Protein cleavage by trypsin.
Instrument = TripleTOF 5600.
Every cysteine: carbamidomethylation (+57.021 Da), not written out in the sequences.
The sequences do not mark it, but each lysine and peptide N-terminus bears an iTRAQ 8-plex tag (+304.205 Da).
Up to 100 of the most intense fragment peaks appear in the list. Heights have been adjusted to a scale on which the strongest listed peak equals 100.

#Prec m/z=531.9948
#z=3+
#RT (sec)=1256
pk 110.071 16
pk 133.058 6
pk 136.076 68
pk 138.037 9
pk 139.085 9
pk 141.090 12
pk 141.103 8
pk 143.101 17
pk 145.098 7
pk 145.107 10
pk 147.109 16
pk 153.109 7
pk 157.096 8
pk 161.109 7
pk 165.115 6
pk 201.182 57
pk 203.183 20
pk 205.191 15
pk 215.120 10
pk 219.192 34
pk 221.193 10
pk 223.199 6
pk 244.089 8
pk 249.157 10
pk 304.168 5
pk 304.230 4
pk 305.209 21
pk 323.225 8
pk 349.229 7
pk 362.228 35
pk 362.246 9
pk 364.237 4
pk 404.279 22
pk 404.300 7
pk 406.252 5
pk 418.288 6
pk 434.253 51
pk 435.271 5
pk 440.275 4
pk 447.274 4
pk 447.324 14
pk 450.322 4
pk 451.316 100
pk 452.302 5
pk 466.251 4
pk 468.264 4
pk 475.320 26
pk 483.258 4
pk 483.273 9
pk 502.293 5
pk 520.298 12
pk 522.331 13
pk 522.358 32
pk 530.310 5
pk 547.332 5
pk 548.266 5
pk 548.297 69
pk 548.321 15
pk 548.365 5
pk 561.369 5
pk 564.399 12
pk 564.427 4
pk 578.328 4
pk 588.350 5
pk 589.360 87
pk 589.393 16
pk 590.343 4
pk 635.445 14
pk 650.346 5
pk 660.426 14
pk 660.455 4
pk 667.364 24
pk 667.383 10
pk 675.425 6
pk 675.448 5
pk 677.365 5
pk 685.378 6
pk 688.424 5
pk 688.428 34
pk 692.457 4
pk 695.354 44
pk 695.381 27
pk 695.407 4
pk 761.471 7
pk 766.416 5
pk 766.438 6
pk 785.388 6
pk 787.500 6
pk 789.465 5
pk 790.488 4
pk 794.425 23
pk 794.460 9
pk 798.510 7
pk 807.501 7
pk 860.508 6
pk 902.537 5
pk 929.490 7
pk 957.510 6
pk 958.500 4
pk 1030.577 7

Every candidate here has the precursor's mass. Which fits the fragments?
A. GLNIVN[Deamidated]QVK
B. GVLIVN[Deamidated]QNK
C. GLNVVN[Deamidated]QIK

Answer: C, GLNVVN[Deamidated]QIK. Looking at matched b and y ions, we get 4 for A, 2 for B and 11 for C.

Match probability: 98%
Peak annotations: 451.316 -> y1, 589.360 -> b3, 362.228 -> b1, 688.428 -> b4, 475.320 -> b2, 305.209 -> tag ion, 447.324 -> a2, 564.399 -> y2, 807.501 -> y4, 1030.577 -> b7, 787.500 -> b5, 675.425 -> y3-NH3, 902.537 -> b6, 561.369 -> a3, 692.457 -> y3